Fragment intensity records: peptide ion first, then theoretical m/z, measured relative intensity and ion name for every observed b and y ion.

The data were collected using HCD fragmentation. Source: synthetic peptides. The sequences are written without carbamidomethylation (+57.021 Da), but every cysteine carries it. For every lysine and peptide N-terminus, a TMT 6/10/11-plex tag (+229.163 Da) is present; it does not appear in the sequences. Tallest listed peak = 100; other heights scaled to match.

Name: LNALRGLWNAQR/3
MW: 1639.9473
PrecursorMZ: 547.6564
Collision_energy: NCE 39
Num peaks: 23
175.1190 100 y1
303.1775 10 y2
343.2543 21 b1
374.2146 14 y3
399.2634 27 b5++
427.7741 5 b6++
457.2972 27 b2
484.3161 25 b7++
488.2576 37 y4
500.7754 3 y8++
528.3343 49 b3
557.3174 4 y9++
577.3558 25 b8++
592.8360 37 y10++
634.3773 67 b9++
641.4184 15 b4
649.8574 17 y11++
669.8958 31 b10++
674.3369 38 y5
733.9251 32 b11++
787.4210 9 y6
797.5195 4 b5
844.4424 42 y7

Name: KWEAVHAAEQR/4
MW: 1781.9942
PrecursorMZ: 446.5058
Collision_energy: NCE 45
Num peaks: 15
175.1190 15 y1
294.2177 8 b1++
303.1775 23 y2
356.1803 3 y6++
387.2574 10 b2++
432.2201 4 y3
451.7787 100 b3++
487.2972 46 b4++
503.2572 18 y4
536.8314 11 b5++
574.2944 25 y5
587.4281 2 b1
711.3533 5 y6
902.5500 4 b3
973.5871 2 b4

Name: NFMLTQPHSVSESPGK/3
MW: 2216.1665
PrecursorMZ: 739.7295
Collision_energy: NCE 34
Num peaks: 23
344.2131 11 b1
376.2757 21 y1
433.2972 9 y2
491.2816 14 b2
530.3500 100 y3
578.8116 10 y9++
599.8157 40 b8++
617.3820 56 y4
622.3220 32 b3
627.3380 17 y10++
643.3317 31 b9++
692.8658 9 b10++
735.4061 44 b4
746.4246 25 y5
800.9032 4 b12++
833.4566 65 y6
836.4538 34 b5
844.4192 9 b13++
932.5250 31 y7
964.5123 72 b6
1019.5571 44 y8
1156.6160 10 y9
1253.6687 6 y10

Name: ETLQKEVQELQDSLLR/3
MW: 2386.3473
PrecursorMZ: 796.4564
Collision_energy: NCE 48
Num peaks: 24
175.1190 88 y1
288.2030 11 y2
359.2128 48 b1
401.2871 7 y3
460.2605 46 b2
488.3191 100 y4
529.8342 20 b5++
573.3445 27 b3
594.3555 47 b6++
603.3461 8 y5
643.8896 14 b7++
701.4031 32 b4
707.9189 20 b8++
731.4046 6 y6
772.4402 17 b9++
828.9822 2 b10++
844.4887 16 y7
950.5250 3 b12++
973.5313 5 y8
1058.6610 2 b5
1101.5898 6 y9
1187.7036 2 b6
1200.6583 7 y10
1329.7009 4 y11

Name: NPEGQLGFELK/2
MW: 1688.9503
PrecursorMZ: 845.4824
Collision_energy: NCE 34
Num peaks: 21
344.2131 100 b1
376.2757 33 y1
441.2659 4 b2
489.3598 27 y2
570.3085 19 b3
618.4024 13 y3
627.3300 7 b4
673.8795 8 y10++
755.3885 17 b5
765.4708 9 y4
822.4922 30 y5
868.4726 12 b6
925.4941 6 b7
935.5764 14 y6
1063.6349 3 y7
1072.5625 4 b8
1120.6564 13 y8
1201.6051 8 b9
1249.6990 3 y9
1314.6891 4 b10
1346.7517 24 y10

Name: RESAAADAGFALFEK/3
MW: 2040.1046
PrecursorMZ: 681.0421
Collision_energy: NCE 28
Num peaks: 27
258.1606 1 b2++
326.6970 6 y3++
372.7137 1 b5++
376.2757 21 y1
383.2390 3 y4++
408.2323 3 b6++
418.7576 1 y5++
465.7458 45 b7++
501.2643 9 b8++
505.3183 36 y2
529.7750 23 b9++
603.3093 48 b10++
638.8278 100 b11++
652.3867 62 y3
695.3698 63 b12++
765.4708 25 y4
768.9041 11 b13++
833.4254 5 b14++
836.5079 15 y5
930.4843 3 b7
983.5764 2 y6
1001.5214 1 b8
1040.5978 2 y7
1058.5428 6 b9
1111.6349 5 y8
1205.6112 2 b10
1276.6483 3 b11

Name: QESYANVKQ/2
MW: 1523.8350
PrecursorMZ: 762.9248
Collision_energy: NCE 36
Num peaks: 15
358.2288 69 b1
487.2714 70 b2
504.3343 88 y2
574.3034 54 b3
603.4027 37 y3
689.8902 87 b8++
717.4457 40 y4
737.3668 68 b4
788.4828 37 y5
808.4039 62 b5
922.4468 100 b6
951.5461 18 y6
1021.5152 83 b7
1038.5781 70 y7
1167.6207 43 y8

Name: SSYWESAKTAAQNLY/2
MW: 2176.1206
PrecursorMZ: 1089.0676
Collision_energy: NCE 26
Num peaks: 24
317.2022 6 b1
404.2343 6 b2
537.2667 3 y4
567.2976 10 b3
608.3038 2 y5
679.3409 1 y6
699.3769 9 b8++
749.9008 13 b9++
753.3769 7 b4
780.3887 3 y7
785.4193 22 b10++
820.9379 22 b11++
882.4195 14 b5
884.9672 39 b12++
941.9886 57 b13++
969.4515 4 b6
998.5306 100 b14++
1040.4886 5 b7
1137.6465 5 y8
1208.6836 3 y9
1295.7157 7 y10
1397.7466 4 b8
1424.7583 2 y11
1569.8313 2 b10

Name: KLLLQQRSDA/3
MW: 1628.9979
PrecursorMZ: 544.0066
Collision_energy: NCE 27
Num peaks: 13
292.1139 7 y3
294.2177 37 b1++
350.7597 40 b2++
407.3018 100 b3++
448.2150 3 y4
463.8438 50 b4++
527.8730 50 b5++
576.2736 10 y5
591.9023 27 b6++
704.3322 17 y6
817.4163 30 y7
930.5003 13 y8
1043.5844 10 y9

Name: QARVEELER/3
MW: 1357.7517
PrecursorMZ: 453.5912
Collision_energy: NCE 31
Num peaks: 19
175.1190 53 y1
293.1871 18 b3++
304.1616 6 y2
342.7213 2 b4++
358.2288 17 b1
407.2426 20 b5++
417.2456 25 y3
429.2659 17 b2
465.7538 2 y7++
471.7639 57 b6++
501.2724 10 y8++
528.3060 36 b7++
546.2882 33 y4
592.8273 100 b8++
675.3308 44 y5
774.3992 27 y6
813.4780 1 b5
942.5206 4 b6
1001.5374 3 y8